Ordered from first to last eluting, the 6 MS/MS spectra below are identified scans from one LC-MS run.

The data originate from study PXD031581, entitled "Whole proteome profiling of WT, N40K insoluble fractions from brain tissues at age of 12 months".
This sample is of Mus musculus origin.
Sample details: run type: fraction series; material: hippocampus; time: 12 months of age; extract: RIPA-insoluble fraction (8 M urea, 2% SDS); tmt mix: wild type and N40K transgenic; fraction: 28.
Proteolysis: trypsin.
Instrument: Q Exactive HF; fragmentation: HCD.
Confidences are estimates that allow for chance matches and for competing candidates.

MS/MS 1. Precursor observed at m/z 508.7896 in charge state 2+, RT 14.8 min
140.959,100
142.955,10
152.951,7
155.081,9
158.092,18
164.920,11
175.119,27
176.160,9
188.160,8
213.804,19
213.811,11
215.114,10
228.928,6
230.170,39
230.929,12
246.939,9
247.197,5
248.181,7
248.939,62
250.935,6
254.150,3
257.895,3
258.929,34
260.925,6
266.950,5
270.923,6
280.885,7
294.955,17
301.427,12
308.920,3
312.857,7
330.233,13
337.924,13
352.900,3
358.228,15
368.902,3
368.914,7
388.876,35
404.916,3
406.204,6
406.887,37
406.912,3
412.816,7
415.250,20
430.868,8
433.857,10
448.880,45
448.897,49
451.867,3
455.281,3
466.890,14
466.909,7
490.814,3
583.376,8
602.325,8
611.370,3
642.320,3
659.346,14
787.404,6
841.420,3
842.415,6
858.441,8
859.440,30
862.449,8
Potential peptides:
1) (tmt)-QGPVSSGR, probability 0.95
Mods: a TMT 6/10/11-plex tag on the N-terminus | Elemental formula: C39[13C]4H74N13[15N]O14 | Bonds covered: 4 of 7
Peaks accounted for: 158.092 is y1-NH3; 175.119 is y1; 215.114 is y2-NH3; 230.170 is tag ion; 330.233 is a1; 358.228 is b1; 406.204 is y4; 415.250 is b2; 583.376 is a4; 602.325 is y6; 611.370 is b4; 642.320 is y7-NH3; 659.346 is y7

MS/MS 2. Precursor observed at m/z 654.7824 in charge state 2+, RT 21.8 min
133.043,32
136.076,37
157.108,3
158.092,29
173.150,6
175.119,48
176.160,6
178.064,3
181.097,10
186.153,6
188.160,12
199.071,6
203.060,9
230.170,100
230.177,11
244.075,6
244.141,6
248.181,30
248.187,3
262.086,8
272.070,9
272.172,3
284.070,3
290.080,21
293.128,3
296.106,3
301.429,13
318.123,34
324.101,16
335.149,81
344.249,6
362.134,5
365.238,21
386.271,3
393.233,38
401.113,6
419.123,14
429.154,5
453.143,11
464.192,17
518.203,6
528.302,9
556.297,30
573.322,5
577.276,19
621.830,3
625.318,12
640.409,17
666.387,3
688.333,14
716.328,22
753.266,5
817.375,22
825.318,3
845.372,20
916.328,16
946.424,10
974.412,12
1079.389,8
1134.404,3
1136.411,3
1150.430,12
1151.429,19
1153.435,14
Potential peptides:
1) (tmt)-YYC(cam)EEC(cam)R, probability 0.99
Mods: a TMT 6/10/11-plex tag on the N-terminus, carbamidomethylation on C3 and carbamidomethylation on C6 | Elemental formula: C52[13C]4H82N13[15N]O18S2 | Bonds covered: 6 of 6
Peaks accounted for: 133.043 is imm. C(cam); 136.076 is imm. Y; 157.108 is y1-H2O; 158.092 is y1-NH3; 175.119 is y1; 230.170 is tag ion; 262.086 is int. C(cam)E-CO; 272.070 is int. C(cam)E-H2O; 290.080 is int. C(cam)E; 296.106 is int. YC(cam)-CO; 318.123 is y2-NH3; 324.101 is int. YC(cam); 335.149 is y2; 365.238 is a1; 393.233 is b1; 401.113 is int. C(cam)EE-H2O; 419.123 is int. C(cam)EE; 453.143 is int. YC(cam)E; 464.192 is y3; 528.302 is a2; 556.297 is b2; 688.333 is a3; 716.328 is b3; 753.266 is y5; 817.375 is a4; 845.372 is b4; 916.328 is y6; 946.424 is a5; 974.412 is b5

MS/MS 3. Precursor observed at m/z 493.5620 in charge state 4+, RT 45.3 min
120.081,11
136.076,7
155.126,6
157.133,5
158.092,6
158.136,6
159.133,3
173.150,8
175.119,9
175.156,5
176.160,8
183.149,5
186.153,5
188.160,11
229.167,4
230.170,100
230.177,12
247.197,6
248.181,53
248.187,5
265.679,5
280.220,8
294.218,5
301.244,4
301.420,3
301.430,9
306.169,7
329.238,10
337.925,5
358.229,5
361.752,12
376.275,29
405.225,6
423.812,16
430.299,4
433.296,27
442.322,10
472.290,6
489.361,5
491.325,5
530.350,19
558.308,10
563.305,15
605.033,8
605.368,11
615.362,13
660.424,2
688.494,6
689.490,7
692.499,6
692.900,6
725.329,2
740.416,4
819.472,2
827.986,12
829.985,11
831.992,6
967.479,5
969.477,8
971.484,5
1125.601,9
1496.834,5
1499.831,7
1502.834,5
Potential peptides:
1) (tmt)-K(tmt)YMEDLK(tmt)K(tmt), probability 0.85
2) another sequence or form, probability 0.15
Mods: a TMT 6/10/11-plex tag on the N-terminus, a TMT 6/10/11-plex tag on K1, a TMT 6/10/11-plex tag on K7 and a TMT 6/10/11-plex tag on K8 | Elemental formula: C79[13C]16H159N15[15N]4O22S | Bonds covered: 3 of 7
Peaks accounted for: 136.076 is imm. Y; 230.170 is tag ion; 294.218 is b1++; 376.275 is y1; 423.812 is y3++; 563.305 is b5++; 692.900 is y7++; 1125.601 is b5

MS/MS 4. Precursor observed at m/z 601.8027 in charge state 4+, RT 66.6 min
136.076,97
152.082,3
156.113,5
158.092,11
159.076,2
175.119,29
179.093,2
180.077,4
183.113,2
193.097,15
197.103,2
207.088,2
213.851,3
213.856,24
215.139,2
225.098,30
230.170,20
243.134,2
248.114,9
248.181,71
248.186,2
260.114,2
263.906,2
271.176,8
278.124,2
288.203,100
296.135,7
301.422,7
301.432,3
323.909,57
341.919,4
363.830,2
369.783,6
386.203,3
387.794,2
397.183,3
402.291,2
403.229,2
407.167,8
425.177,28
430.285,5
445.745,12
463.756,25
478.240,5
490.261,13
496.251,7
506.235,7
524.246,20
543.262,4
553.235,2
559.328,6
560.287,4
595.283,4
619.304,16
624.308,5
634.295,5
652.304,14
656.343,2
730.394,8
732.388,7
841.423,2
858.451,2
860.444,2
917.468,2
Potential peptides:
1) (tmt)-HSAEVAGYQDSIGQLESDLR, probability 0.90
Mods: a TMT 6/10/11-plex tag on the N-terminus | Elemental formula: C99[13C]4H163N28[15N]O37 | Bonds covered: 8 of 19
Peaks accounted for: 136.076 is imm. Y; 158.092 is y1-NH3; 175.119 is y1; 230.170 is tag ion; 271.176 is y2-NH3; 288.203 is y2; 386.203 is y3-NH3; 403.229 is y3; 490.261 is y4; 619.304 is y5; 732.388 is y6; 860.444 is y7; 917.468 is y8

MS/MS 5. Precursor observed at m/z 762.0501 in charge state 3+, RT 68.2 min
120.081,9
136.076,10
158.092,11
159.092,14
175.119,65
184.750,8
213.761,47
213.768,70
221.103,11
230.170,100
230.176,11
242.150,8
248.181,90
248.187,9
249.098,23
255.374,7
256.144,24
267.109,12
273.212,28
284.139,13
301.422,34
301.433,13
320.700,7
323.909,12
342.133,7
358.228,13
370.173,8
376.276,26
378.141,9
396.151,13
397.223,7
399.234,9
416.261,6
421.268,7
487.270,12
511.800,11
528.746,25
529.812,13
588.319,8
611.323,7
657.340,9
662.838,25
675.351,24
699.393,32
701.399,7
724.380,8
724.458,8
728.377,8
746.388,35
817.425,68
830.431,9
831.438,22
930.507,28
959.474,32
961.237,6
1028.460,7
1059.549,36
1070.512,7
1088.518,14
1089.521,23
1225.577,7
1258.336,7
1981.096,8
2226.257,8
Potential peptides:
1) (tmt)-QETSAALEHEEMPWLQR, probability 0.99
Mods: a TMT 6/10/11-plex tag on the N-terminus | Elemental formula: C96[13C]4H155N26[15N]O32S | Bonds covered: 14 of 16
Peaks accounted for: 158.092 is y1-NH3; 159.092 is imm. W; 175.119 is y1; 230.170 is tag ion; 358.228 is b1; 378.141 is int. EHE-H2O; 396.151 is int. EHE; 397.223 is int. PWL; 399.234 is y3-NH3; 416.261 is y3; 487.270 is b2; 588.319 is b3; 657.340 is b4-H2O; 675.351 is b4; 699.393 is y5; 728.377 is b5-H2O; 746.388 is b5; 817.425 is b6; 830.431 is y6; 930.507 is b7; 959.474 is y7; 1059.549 is b8; 1070.512 is y8-H2O; 1088.518 is y8; 1225.577 is y9

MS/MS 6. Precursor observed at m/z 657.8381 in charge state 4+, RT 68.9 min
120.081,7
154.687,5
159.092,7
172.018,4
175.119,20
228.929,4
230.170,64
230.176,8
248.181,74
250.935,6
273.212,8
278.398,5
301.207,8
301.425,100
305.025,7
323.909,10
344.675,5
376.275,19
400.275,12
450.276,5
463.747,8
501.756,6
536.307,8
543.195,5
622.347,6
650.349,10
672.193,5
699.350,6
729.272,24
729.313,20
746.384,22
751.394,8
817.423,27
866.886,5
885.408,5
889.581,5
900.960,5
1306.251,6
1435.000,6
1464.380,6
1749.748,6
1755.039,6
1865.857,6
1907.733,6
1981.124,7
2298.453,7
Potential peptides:
1) (tmt)-AVWC(cam)AHVEGWTTLHTNC(cam)K(tmt), probability 0.90
Mods: a TMT 6/10/11-plex tag on the N-terminus, carbamidomethylation on C4, carbamidomethylation on C17 and a TMT 6/10/11-plex tag on K18 | Elemental formula: C111[13C]8H180N30[15N]2O31S2 | Bonds covered: 8 of 17
Peaks accounted for: 159.092 is imm. W; 230.170 is tag ion; 273.212 is a1; 301.207 is b1; 376.275 is y1; 400.275 is b2; 536.307 is y2; 650.349 is y3; 746.384 is b4; 751.394 is y4; 817.423 is b5